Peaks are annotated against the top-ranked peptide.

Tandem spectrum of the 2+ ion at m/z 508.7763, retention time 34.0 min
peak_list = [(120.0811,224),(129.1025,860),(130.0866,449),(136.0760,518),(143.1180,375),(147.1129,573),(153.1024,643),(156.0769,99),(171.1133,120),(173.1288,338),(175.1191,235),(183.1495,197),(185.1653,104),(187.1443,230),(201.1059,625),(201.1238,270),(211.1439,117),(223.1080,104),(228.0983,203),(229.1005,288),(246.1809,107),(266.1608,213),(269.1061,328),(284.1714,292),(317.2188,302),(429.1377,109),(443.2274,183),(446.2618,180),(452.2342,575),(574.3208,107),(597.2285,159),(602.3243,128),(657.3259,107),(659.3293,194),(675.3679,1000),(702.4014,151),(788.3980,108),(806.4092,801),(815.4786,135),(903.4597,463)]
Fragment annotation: y1 = 147.1129 | y3 = 317.2188 | y4 = 446.2618 | y5 = 574.3208 | y6 = 675.3679 | y7 = 806.4092 | y8 = 903.4597 | y8++ = 452.2342 | b2 = 211.1439 | y1-H2O = 129.1025 | y1-NH3 = 130.0866 | y7-H2O = 788.3980 | a2 = 183.1495 | int GL-CO = 143.1180 | int GL = 171.1133 | int PM-CO = 201.1059 | int PM = 229.1005
ID: IPMTQEGLK (99%)
PTMs: none | Formula: C44H77N11O14S | Precursor error: +0.8 ppm | Share of listed intensity explained: 58% | Cleavages seen: 7 of 8 | Neutral mass: 1015.538 Da

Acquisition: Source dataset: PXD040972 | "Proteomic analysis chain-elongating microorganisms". Sample conditions: organism: Clostridium kluyveri-dominated enrichment culture; material: cell pellet; medium: mineral medium. The peptides result from digestion with trypsin. Setup: Q Exactive, HCD.